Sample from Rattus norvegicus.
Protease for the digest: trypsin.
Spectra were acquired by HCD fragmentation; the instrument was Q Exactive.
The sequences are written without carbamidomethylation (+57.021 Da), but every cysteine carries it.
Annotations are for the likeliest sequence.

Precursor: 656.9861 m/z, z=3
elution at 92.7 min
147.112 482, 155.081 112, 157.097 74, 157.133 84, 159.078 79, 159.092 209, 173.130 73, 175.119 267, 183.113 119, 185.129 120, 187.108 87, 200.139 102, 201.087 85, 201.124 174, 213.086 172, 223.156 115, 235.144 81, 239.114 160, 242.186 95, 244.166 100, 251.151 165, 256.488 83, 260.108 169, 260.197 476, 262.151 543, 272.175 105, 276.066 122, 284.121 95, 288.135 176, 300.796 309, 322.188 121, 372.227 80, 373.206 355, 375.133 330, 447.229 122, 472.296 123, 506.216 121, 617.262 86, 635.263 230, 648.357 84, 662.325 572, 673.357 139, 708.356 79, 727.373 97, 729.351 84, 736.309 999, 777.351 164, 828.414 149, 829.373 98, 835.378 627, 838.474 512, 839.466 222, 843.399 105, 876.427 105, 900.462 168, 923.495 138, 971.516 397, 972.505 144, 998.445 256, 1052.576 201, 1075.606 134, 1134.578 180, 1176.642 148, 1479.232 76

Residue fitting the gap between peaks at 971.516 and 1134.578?
A difference of 163.062 is observed; it matches tyrosine (Y), residue mass 163.063.

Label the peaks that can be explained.
159.092	imm(W)
175.119	y1
262.151	y2
472.296	b4
506.216	y4
635.263	y5
736.309	y6
835.378	y7
971.516	b9
998.445	y8
1134.578	b10

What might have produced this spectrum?
KMVIWGANAYVTEEDSR (0.99)

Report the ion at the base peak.
The ion y6 accounts for m/z 736.309: the last 6 residues (TEEDSR), charge 1+.

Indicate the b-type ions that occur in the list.
b4, b9 and b10.

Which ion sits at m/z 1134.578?
Identity of m/z 1134.578: b10 - the first 10 residues (KMVIWGANAY), charge 1+.